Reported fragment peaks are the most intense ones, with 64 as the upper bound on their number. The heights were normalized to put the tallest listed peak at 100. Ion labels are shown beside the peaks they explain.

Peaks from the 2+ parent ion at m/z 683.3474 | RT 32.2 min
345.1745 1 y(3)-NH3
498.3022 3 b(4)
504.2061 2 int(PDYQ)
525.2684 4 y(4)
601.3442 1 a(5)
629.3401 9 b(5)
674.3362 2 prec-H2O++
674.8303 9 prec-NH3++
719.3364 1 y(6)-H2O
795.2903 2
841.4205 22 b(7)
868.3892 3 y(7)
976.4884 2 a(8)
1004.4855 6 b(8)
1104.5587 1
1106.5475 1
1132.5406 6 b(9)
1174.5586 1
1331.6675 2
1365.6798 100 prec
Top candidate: RLVEMPDYQSK (99%)
Modifications: none
Formula: C59H96N16O19S
Error: +3.2 ppm
Bond coverage: 5 of 10
Residues the ladder does not order: R1-E4, P6-D7, S10-K11

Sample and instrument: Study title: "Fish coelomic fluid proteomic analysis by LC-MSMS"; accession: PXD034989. The sample was digested using trypsin. Acquisition instrument: timsTOF Pro.